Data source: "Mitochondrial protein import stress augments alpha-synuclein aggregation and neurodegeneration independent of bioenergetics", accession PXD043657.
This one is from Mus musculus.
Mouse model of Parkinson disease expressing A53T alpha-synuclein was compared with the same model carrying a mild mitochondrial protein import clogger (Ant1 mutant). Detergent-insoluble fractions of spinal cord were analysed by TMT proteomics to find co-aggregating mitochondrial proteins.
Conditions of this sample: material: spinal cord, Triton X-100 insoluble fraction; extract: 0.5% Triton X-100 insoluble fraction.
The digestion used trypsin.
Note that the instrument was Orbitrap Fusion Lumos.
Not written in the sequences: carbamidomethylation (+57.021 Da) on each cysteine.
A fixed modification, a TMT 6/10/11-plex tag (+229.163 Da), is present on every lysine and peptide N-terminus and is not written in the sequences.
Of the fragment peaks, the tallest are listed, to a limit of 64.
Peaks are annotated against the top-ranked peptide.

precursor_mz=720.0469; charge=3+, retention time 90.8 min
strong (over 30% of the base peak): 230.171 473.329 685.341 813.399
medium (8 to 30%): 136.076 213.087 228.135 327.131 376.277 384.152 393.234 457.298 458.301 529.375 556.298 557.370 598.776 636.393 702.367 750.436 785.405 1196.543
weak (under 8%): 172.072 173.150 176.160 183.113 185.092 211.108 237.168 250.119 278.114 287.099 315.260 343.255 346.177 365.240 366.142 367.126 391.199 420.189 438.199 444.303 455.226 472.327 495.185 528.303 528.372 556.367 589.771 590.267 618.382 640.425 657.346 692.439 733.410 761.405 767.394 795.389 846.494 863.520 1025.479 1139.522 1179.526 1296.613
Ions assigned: 136.08 (immonium Y), 172.07 (internal-NG), 185.09 (internal-PD-28), 213.09 (internal-PD), 228.14 (internal-LN), 230.17 (whole tag), 237.17 (y2^2), 250.12 (internal-NY-28), 278.11 (internal-NY), 287.10 (internal-DNG), 327.13 (internal-PDN), 365.24 (a1), 376.28 (y1), 384.15 (internal-PDNG), 391.20 (internal-LNY), 393.23 (b1), 473.33 (y2), 528.30 (a2), 556.30 (b2), 618.38 (y3-18), 636.39 (y3), 657.35 (a3), 685.34 (b3), 733.41 (y4-17), 750.44 (y4), 785.41 (a4), 795.39 (b4-18), 813.40 (b4), 846.49 (y5-17), 863.52 (y5), 1025.48 (b6), 1139.52 (b7), 1179.53 (b8-17), 1196.54 (b8)
Match: YYEQPDNGVLNYPK
Estimated probability: 99%
Modifications: only the fixed ones | Chemical formula: C94[13C]8H150N20[15N]2O29 | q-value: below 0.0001 | Protein: Sodium/potassium-transporting ATPase subunit beta-2 (Atp1b2, P14231) | Location: 134-147 | Taxon: Mus musculus | Order taken from the database: P5-D6